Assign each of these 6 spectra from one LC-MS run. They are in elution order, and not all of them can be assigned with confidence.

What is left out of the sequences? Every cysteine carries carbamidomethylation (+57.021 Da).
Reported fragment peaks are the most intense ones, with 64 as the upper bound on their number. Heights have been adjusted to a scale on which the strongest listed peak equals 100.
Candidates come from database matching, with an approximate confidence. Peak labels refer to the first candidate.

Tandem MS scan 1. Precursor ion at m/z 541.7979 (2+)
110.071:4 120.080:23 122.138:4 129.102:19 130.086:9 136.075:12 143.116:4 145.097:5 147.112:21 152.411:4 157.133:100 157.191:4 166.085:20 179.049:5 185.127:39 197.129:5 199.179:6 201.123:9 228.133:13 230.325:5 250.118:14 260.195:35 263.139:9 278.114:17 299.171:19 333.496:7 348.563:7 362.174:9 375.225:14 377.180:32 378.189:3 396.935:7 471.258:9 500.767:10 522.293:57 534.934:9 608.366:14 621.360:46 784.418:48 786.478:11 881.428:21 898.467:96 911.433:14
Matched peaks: 157.133 [a2] | 898.467 [y7] | 522.293 [y4] | 784.418 [y6] | 621.360 [y5] | 185.127 [b2] | 260.195 [y2] | 377.180 [internal NYV] | 120.080 [immonium F] | 881.428 [y7-NH3] | 147.112 [y1] | 299.171 [b3] | 129.102 [y1-H2O] | 278.114 [internal NY] | 250.118 [internal NY-CO] | 375.225 [y3] | 228.133 [internal LN] | 136.075 [immonium Y] | 130.086 [y1-NH3] | 263.139 [internal YV]
ID: ALNYVFDIK, 99%
Chemical formula: C52H79N11O14
Theoretical neutral mass: 1081.5808 Da
Explained intensity: 79%
Order taken from the database: A1-L2

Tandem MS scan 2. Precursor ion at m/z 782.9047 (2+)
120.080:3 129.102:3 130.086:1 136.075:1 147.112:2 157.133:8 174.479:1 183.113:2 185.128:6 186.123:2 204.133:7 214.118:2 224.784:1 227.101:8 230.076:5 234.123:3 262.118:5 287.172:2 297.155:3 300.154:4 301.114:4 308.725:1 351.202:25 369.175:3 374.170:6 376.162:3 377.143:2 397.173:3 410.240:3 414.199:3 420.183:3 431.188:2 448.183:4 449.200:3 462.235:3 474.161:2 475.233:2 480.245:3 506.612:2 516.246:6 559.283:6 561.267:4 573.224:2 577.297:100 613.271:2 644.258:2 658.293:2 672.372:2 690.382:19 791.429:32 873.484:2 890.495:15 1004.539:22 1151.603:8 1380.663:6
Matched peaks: 577.297 [y5] | 791.429 [y7] | 351.202 [y3] | 1004.539 [y9] | 690.382 [y6] | 890.495 [y8] | 227.101 [internal PE] | 1151.603 [y10] | 157.133 [a2] | 204.133 [y2] | 374.170 [internal PEF] | 185.128 [b2] | 1380.663 [y12] | 559.283 [y5-H2O] | 230.076 [internal DN] | 262.118 [internal NF] | 301.114 [internal ADN] | 561.267 [b5] | 300.154 [b3] | 448.183 [internal ADNF] | 120.080 [immonium F] | 414.199 [b4] | 462.235 [y4-H2O] | 234.123 [internal NF-CO] | 376.162 [internal NFN] | 397.173 [b4-NH3] | 129.102 [y1-H2O] | 480.245 [y4] | 672.372 [y6-H2O] | 475.233 [internal NFNV] | 431.188 [internal PEFG] | 147.112 [y1] | 186.123 [y2-H2O] | 377.143 [internal DNF] | 214.118 [internal NV] | 130.086 [y1-NH3]
ID: IADNFNVTLPEFGK, 99%
Chemical formula: C72H109N17O22
Theoretical neutral mass: 1563.7933 Da
Explained intensity: 88%
Order taken from the database: I1-A2

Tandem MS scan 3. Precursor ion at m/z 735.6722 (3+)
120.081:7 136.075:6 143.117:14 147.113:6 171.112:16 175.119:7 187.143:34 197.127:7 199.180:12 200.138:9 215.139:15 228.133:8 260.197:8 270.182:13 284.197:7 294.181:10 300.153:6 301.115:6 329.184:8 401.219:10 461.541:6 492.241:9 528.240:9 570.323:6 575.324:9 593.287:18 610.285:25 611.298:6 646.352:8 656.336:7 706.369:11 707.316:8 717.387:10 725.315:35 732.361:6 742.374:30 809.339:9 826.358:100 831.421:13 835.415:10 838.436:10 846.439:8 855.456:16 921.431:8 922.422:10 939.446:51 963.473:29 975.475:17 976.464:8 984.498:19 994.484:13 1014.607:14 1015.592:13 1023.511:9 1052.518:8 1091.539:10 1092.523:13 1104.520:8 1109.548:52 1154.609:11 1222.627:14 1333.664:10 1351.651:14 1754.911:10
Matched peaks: 963.473 [y8] | 593.287 [y4] | 1092.523 [y9] | 706.369 [y5] | 835.415 [y6] | 492.241 [y3] | 120.081 [immonium F] | 175.119 [y1]
ID: QFFGDAVDMTEGAELTWMR selected as M+1, 85%; or something unlisted, 15%
Chemical formula: C97H142N24O31S2
Theoretical neutral mass: 2202.9714 Da
Explained intensity: 11%
Order taken from the database: Q1-T10, G12-A13, W17-M18

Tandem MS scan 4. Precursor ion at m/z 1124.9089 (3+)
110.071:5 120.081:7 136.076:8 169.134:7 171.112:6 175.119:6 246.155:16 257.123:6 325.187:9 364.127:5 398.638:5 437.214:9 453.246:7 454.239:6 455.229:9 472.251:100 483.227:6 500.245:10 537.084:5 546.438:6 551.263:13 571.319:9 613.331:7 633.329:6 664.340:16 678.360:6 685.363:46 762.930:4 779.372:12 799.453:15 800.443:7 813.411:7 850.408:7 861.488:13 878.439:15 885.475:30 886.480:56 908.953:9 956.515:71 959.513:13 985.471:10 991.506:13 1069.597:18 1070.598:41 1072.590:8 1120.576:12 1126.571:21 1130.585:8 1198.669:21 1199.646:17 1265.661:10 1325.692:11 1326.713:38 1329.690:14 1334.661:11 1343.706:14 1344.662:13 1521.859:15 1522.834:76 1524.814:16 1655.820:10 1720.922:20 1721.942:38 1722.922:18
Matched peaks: 472.251 [y4] | 1522.834 [y14] | 956.515 [y9] | 685.363 [y6] | 1326.713 [y12] | 885.475 [y8] | 1720.922 [y16] | 1069.597 [y10] | 246.155 [y2] | 500.245 [b5] | 455.229 [y4-NH3] | 571.319 [y5] | 136.076 [immonium Y] | 613.331 [b6] | 175.119 [y1] | 454.239 [y4-H2O]
ID: ANSNLLNGVTVDYYGAPTPVQ(+0.98)QLASINVPEAR, 50%; or ANSNLLNGVTVDYYGAPTPVQQ(+0.98)LASINVPEAR, 40%
Positional isomers that this scan does not fully resolve.

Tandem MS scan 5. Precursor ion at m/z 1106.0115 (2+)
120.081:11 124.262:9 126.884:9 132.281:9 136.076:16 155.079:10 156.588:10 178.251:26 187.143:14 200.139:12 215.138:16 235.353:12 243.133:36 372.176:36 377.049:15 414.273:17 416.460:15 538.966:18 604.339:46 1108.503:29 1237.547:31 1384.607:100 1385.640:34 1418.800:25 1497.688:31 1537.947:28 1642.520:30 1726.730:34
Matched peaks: 1384.607 [y12] | 604.339 [y6] | 243.133 [b2] | 372.176 [b3] | 1726.730 [y15] | 1237.547 [y11] | 1497.688 [y13] | 1108.503 [y10] | 215.138 [a2] | 120.081 [immonium F]
ID: LEEINDIFEEMEN(+0.98)GTITGR, 90%
Chemical formula: C93H147N23O37S
Theoretical neutral mass: 2210.0049 Da
Explained intensity: 54%
Order taken from the database: L1-E2, N5-D6, E10-N13, G14-R19

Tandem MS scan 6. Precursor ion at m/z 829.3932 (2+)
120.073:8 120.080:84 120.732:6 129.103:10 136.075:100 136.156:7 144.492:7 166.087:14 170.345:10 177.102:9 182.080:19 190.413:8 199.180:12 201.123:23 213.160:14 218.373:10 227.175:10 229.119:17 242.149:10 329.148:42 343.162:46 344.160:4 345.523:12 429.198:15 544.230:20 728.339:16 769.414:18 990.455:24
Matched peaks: 136.075 [immonium Y] | 120.080 [immonium F] | 343.162 [b3] | 329.148 [y2] | 201.123 [a2] | 182.080 [y1] | 769.414 [b7] | 229.119 [b2] | 213.160 [internal VL]
ID: DLNIDVVLECTGFY, 75%; or something unlisted, 25%

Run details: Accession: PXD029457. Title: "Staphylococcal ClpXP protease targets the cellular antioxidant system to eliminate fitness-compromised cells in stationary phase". The material is from Staphylococcus aureus. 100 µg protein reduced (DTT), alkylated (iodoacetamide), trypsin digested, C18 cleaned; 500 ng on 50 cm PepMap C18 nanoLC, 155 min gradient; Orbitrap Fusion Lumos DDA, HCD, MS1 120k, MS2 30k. Peptides were generated by digestion with trypsin. Run on Orbitrap Fusion Lumos.